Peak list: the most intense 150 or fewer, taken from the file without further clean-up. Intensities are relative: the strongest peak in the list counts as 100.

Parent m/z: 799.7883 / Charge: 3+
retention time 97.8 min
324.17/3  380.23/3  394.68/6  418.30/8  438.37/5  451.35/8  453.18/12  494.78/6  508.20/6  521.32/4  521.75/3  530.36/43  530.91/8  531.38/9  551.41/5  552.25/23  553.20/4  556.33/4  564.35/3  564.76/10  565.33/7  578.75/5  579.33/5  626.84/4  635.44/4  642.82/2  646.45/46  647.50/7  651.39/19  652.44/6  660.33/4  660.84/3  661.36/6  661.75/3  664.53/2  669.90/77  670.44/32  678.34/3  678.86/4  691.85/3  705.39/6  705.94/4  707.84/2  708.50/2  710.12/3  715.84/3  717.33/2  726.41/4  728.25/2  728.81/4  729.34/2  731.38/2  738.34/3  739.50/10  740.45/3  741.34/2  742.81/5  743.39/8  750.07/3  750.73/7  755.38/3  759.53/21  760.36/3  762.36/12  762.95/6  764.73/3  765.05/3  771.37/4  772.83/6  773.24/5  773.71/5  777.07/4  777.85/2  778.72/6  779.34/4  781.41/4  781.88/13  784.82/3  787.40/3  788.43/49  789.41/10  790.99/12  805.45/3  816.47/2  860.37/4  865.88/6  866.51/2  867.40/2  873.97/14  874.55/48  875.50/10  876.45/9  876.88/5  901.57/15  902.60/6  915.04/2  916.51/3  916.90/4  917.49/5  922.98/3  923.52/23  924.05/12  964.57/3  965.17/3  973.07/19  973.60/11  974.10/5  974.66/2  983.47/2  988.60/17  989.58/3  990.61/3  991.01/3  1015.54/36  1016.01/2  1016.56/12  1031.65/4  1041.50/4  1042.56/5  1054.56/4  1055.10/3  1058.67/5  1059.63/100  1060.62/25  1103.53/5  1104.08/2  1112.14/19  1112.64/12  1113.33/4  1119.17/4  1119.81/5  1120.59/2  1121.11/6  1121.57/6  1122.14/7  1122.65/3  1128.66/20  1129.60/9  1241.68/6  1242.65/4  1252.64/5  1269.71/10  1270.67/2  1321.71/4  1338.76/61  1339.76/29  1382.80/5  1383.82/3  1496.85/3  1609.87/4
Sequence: (+304.21)-LLDIDNAPILNIHVVYDR
Confidence: 0.99
Runners-up: none
Modifications: a TMTpro tag on the N-terminus; Elemental formula: C103[13C]7H178N26[15N]2O31; Calculated monoisotopic mass: 2396.3388 Da; Precursor mass error: +1.8 ppm; Backbone bonds with an ion: 15 of 17; Protein's organism: Streptomyces formicae; Precursor neutral mass: 2396.343 Da; Residues the ladder does not order: L2-D3, Y16-D17
Ion assignments: b1 at 418.30; y3 at 453.18; b7^2 at 530.36; y4 at 552.25; y4 iso1 at 553.20; y9^2 at 564.76; b3 at 646.45; b3 iso1 at 647.50; y5 at 651.39; y5 iso1 at 652.44; y11^2 at 669.90; y12^2 at 705.39; b4 at 759.53; b4 iso1 at 760.36; y13^2 at 762.36; y6 at 788.43; y6 iso1 at 789.41; b13^2 at 873.97; b5 at 874.55; b5 iso1 at 875.50; y7 at 901.57; y7 iso1 at 902.60; b14^2 at 923.52; b15^2 at 973.07; b6 at 988.60; b6 iso1 at 989.58; y8 at 1015.54; b7-NH3 at 1042.56; b7 at 1059.63; b7 iso1 at 1060.62; b17^2 at 1112.14; y9 at 1128.66; y9 iso1 at 1129.60; y10 at 1241.68; y10 iso1 at 1242.65; b9 at 1269.71; b9 iso1 at 1270.67; y11 at 1338.76; y11 iso1 at 1339.76; b10 at 1382.80; b10 iso1 at 1383.82; b11 at 1496.85

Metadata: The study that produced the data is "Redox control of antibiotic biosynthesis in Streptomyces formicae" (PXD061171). Biological source: Streptomyces formicae. Recorded for this sample: material: whole-cell biomass; medium: SFM agar; time: 5 days growth. Digest: trypsin. Fragmentation: CID; instrument: Orbitrap Eclipse. Low-resolution MS/MS; allow 0.5 m/z on fragment masses.